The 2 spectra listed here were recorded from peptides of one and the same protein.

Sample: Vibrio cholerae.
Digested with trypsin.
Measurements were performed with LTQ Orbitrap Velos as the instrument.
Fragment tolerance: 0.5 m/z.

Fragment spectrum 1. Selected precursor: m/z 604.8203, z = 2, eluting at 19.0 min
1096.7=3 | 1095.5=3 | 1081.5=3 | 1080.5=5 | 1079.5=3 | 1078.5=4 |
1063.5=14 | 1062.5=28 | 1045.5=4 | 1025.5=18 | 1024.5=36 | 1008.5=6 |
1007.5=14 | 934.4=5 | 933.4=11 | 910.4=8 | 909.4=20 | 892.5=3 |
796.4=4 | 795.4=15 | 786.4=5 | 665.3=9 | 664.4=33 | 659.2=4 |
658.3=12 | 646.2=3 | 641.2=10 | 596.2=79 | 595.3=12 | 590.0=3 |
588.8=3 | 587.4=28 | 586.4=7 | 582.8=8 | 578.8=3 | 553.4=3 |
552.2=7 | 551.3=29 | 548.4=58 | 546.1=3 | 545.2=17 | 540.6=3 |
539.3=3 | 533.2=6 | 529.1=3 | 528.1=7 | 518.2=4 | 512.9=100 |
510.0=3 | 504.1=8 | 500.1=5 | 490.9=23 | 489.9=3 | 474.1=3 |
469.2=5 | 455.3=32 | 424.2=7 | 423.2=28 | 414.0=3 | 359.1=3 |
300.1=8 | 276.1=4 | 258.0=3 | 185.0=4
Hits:
1) LADNMIKFEK | 0.99
Assigned peaks: 276.1 is y2, 423.2 is y3, 551.3 is y4, 664.4 is y5, 795.4 is y6, 909.4 is y7, 455.3 is y7^2+, 1024.5 is y8, 512.9 is y8^2+, 1095.5 is y9, 548.4 is y9^2+, 185.0 is b2, 300.1 is b3, 545.2 is b5, 658.3 is b6, 786.4 is b7, 933.4 is b8, 1062.5 is b9, 258.0 is y2-18, 533.2 is y4-18, 892.5 is y7-17, 1007.5 is y8-17, 1078.5 is y9-17, 641.2 is b6-17, 1045.5 is b9-17, 596.2 is prec-18^2+, 424.2 is y3 13C, 546.1 is b5 13C, 552.2 is y4 13C, 659.2 is b6 13C, 665.3 is y5 13C, 796.4 is y6 13C, 910.4 is y7 13C, 934.4 is b8 13C, 1008.5 is y8-17 13C, 1025.5 is y8 13C, 1063.5 is b9 13C, 1079.5 is y9-17 13C, 1096.7 is y9 13C

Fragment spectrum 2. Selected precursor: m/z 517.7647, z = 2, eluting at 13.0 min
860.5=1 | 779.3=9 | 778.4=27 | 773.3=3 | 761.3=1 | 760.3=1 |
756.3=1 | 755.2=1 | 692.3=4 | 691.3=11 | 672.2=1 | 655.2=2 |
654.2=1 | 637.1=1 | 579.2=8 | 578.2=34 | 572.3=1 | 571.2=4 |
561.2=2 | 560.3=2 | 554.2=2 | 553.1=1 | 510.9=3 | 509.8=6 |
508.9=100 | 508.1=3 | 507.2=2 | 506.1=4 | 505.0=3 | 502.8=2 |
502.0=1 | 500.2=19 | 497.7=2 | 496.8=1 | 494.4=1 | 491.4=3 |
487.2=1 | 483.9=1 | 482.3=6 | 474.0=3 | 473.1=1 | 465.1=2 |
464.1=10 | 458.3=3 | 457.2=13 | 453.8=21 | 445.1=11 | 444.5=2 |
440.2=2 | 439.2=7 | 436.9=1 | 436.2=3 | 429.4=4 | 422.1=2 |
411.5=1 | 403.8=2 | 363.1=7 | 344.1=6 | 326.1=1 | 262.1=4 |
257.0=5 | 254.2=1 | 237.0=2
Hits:
1) AGQSLNTTSR | 0.99
Assigned peaks: 262.1 is y2, 363.1 is y3, 464.1 is y4, 578.2 is y5, 691.3 is y6, 778.4 is y7, 453.8 is y8^2+, 482.3 is y9^2+, 257.0 is b3, 344.1 is b4, 457.2 is b5, 571.2 is b6, 773.3 is b8, 561.2 is y5-17, 439.2 is b5-18, 508.9 is prec-18^2+, 458.3 is b5 13C, 465.1 is y4 13C, 572.3 is b6 13C, 579.2 is y5 13C, 692.3 is y6 13C, 779.3 is y7 13C

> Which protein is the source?
Negative regulator of flagellin synthesis (VC_2204, Q9KQ03).

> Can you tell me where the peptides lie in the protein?
AGQSLNTTSR (9-18), LADNMIKFEK (93-102).

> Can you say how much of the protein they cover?
Residues covered: 20; residues in the protein: 107; coverage: 19%.